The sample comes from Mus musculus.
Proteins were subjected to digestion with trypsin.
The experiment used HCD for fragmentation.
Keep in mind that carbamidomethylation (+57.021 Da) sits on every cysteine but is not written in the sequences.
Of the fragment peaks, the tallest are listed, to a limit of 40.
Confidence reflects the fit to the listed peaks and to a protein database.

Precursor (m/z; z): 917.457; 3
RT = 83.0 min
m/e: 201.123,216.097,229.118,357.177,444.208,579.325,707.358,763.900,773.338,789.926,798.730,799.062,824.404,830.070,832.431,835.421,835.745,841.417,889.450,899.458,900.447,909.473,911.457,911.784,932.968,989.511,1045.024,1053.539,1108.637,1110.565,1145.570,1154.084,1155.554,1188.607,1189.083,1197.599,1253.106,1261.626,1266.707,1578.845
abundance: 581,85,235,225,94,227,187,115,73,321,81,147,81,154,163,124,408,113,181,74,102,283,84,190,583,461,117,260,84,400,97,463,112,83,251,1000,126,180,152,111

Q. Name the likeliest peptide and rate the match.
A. DLQSSNQLSNHISSLFREDQIYR (prob. 0.99)

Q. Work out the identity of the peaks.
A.
- 1197.599: y20++
- 932.968: y15++
- 201.123: a2
- 1154.084: y19++
- 989.511: y16++
- 1110.565: y18++
- 1053.539: y17++
- 1189.083: y20-NH3++
- 229.118: b2
- 579.325: y4
- 357.177: b3
- 911.784: precursor-NH3+++
- 707.358: y11++
- 889.450: y14++
- 1261.626: y21++
- 832.431: y13++
- 799.062: y20+++ iso1
- 1253.106: y21-NH3++
- 1045.024: y17-NH3++
- 763.900: y12++
- 841.417: y21+++
- 1145.570: y19-NH3++
- 444.208: b4
- 216.097: internal-QS
- 911.457: precursor-H2O+++
- 798.730: y20+++
- 773.338: b7